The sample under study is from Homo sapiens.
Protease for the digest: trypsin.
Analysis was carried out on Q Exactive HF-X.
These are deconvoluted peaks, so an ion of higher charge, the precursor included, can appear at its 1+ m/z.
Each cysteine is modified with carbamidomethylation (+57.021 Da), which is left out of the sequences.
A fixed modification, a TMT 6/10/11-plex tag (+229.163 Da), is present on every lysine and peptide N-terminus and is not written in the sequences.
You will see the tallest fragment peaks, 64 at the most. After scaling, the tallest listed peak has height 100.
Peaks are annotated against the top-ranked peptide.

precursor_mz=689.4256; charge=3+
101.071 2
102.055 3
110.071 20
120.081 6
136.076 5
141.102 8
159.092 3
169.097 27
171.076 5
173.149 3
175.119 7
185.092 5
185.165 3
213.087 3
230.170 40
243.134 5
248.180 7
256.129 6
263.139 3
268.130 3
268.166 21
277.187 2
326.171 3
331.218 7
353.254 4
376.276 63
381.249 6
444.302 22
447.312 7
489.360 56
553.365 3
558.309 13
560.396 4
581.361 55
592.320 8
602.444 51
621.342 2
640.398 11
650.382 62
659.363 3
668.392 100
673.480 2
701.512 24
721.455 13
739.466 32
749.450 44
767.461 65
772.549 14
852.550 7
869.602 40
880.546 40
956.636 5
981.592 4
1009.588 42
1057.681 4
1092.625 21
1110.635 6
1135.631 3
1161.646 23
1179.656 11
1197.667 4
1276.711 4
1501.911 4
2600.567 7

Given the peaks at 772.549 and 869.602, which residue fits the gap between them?
Between the peaks lies a gap of 97.053, matching proline (P), for which the residue mass is 97.053.

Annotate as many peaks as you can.
  376.276 y1+ +K
  489.360 y2+ +L
  602.444 y3+ +L
  701.512 y4+ +V
  772.549 y5+ +A
  869.602 y6+ +P
  956.636 y7+ +S
  1057.681 y8+ +T
  331.218 b1+ +T
  444.302 b2+ +I
  581.361 b3+ +H
  668.392 b4+ +S
  767.461 b5+ +V
  880.546 b6+ +L
  1009.588 b7+ +E
  1110.635 b8+ +T
  1197.667 b9+ +S
  650.382 b4-H2O+
  749.450 b5-H2O+
  1092.625 b8-H2O+
  1179.656 b9-H2O+
  1276.711 b10-H2O+
  553.365 a3+
  640.398 a4+
  739.466 a5+
  852.550 a6+
  981.592 a7+
  141.102 internal-PA-CO
  169.097 internal-PA
  185.092 internal-SP
  243.134 internal-LE
  256.129 internal-SPA
  268.166 internal-PAV
  381.249 internal-PAVL
  102.055 immonium E
  110.071 immonium H
  230.170 cleaved tag

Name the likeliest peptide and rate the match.
TIHSVLETSPAVLLK
Chance of being right: 99%

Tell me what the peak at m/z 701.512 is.
That peak, m/z 701.512, is y4+: the last 4 residues (VLLK), charge 1+.

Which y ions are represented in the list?
y1, y2, y3, y4, y5, y6, y7 and y8.

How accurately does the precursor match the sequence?
Expected m/z 689.4257; deviation -0.1 ppm.